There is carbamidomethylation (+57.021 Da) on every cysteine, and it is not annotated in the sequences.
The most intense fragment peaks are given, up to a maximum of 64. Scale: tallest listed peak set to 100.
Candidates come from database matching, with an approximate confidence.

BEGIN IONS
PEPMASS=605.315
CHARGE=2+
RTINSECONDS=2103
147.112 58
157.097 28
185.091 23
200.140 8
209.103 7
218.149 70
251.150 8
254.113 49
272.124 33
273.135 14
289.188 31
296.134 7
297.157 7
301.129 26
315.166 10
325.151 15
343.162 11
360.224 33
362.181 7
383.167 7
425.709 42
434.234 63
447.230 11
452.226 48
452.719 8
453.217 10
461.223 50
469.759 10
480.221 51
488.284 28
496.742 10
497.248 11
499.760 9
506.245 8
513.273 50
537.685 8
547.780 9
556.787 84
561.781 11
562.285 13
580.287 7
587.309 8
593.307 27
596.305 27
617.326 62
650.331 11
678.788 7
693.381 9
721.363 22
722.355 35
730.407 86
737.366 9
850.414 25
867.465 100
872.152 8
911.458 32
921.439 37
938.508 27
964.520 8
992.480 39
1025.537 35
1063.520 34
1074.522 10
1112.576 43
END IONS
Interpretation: PSSAHLEQAAAK [confident]
Mods: none
Elemental formula: C51H84N16O18
Theoretical neutral mass: 1208.6149 Da
Explained intensity: 85%
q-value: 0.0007
Measured neutral mass: 1208.615 Da
Fragment assignments: 867.465 [y8+], 730.407 [y7+], 556.787 [y11++], 218.149 [y2+], 434.234 [y8++], 617.326 [y6+], 147.112 [y1+], 480.221 [b5+], 513.273 [y10++], 461.223 [b9++], 254.113 [b3-H2O+], 452.226 [b9-H2O++], 1112.576 [y11+], 425.709 [b8++], 992.480 [b10+], 921.439 [b9+], 722.355 [b7+], 1025.537 [y10+], 1063.520 [b11+], 272.124 [b3+], 360.224 [y4+], 289.188 [y3+], 488.284 [y5+], 157.097 [a2+], 938.508 [y9+], 596.305 [parent-H2O++], 593.307 [b6+], 850.414 [b8+], 185.091 [b2+], 325.151 [b4-H2O+], 497.248 [b10++ iso1], 343.162 [b4+], 469.759 [y9++], 315.166 [a4+], 496.742 [b10++], 547.780 [y11-H2O++], 452.719 [b9-NH3++], 251.150 [internal HL], 200.140 [y2-H2O+], 296.134 [internal SAH], 383.167 [internal SSAH], 209.103 [internal AH], 297.157 [b6++]

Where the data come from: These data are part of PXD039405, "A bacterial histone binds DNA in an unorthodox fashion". Experimental condition: organism: Bdellovibrio bacteriovorus; material: cells; extract: whole cell extract; method: Q Exactive, HCD, 120 min gradient. enzyme=trypsin. Fragmentation method: HCD.